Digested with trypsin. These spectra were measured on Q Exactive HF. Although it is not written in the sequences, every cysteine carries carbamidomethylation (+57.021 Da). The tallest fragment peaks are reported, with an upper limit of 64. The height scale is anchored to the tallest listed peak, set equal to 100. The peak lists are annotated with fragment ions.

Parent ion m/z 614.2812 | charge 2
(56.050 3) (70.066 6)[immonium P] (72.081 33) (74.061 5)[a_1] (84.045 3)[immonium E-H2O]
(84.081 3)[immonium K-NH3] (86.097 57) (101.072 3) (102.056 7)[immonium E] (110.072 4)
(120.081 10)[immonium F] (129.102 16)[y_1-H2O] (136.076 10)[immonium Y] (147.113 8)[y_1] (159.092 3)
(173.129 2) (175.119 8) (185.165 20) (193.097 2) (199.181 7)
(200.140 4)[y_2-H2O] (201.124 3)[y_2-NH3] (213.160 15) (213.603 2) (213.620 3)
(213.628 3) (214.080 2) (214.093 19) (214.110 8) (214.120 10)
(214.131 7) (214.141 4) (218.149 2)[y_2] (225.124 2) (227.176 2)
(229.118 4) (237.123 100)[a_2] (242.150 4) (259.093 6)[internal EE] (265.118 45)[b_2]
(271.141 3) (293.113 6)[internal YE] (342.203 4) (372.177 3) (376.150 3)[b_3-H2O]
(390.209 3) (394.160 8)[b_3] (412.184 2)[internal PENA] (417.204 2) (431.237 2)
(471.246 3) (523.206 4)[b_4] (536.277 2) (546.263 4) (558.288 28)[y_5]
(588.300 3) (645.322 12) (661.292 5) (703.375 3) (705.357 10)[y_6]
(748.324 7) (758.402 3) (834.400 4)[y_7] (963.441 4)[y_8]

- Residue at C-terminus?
  Lysine [K].

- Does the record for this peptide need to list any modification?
  No reportable modification.

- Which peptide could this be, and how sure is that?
  1. TYEEFPENAK (confidence 0.99)

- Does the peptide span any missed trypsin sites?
  It has none.